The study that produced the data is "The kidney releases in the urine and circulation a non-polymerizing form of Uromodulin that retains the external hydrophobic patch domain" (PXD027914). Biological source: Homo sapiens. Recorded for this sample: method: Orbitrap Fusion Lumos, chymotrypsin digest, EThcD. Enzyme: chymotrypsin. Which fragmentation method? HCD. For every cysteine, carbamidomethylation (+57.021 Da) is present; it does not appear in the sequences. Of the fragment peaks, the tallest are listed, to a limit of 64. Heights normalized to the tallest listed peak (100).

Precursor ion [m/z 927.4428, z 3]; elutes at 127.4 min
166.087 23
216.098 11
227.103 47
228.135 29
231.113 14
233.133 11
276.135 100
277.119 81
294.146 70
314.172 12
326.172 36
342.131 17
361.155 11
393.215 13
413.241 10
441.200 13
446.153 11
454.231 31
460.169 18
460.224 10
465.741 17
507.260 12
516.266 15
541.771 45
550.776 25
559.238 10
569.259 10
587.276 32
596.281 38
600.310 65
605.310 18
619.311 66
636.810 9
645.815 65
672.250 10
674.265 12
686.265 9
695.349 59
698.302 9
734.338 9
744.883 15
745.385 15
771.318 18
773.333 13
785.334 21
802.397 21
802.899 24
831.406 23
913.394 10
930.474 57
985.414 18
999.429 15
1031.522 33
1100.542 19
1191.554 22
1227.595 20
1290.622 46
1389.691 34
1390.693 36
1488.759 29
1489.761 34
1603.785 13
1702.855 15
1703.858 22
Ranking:
1. M[+15.9949]ISRTPEVTCVVVDVSQEDPEVQF (confidence 0.99)
Formula: C118H190N30O43S2; Theoretical neutral mass: 2779.3044 Da; Precursor error: +0.8 ppm; Intensity explained: 79%; Bond coverage: 15 of 23; Neutral mass: 2779.307 Da; Order taken from the database: M1-T5, P6-E7, S16-E18, P20-E21
Interpreted peaks:
m/z 166.087: y_1
m/z 216.098: int SQ
m/z 227.103: int PE
m/z 228.135: int VQ
m/z 233.133: a_2
m/z 276.135: y_2-18
m/z 277.119: y_2-17
m/z 294.146: y_2
m/z 314.172: int VVD
m/z 326.172: int PEV
m/z 342.131: int EDP
m/z 361.155: int VTC
m/z 393.215: y_3
m/z 413.241: int VVVD
m/z 441.200: int DPEV
m/z 454.231: int PEVQ
m/z 460.169: int SQED
m/z 460.224: int VTCV
m/z 465.741: b_8^2
m/z 507.260: b_9-18^2
m/z 516.266: b_9^2
m/z 587.276: b_10-18^2
m/z 596.281: b_10^2
m/z 605.310: b_5
m/z 619.311: y_5
m/z 636.810: b_11-18^2
m/z 645.815: b_11^2
m/z 695.349: b_12^2
m/z 734.338: y_6
m/z 744.883: b_13^2
m/z 745.385: b_13^2 iso1
m/z 802.397: b_14^2
m/z 802.899: b_14^2 iso1
m/z 831.406: b_7
m/z 930.474: b_8
m/z 1031.522: b_9
m/z 1191.554: b_10
m/z 1290.622: b_11
m/z 1389.691: b_12
m/z 1390.693: b_12 iso1
m/z 1488.759: b_13
m/z 1489.761: b_13 iso1
m/z 1603.785: b_14
m/z 1702.855: b_15
m/z 1703.858: b_15 iso1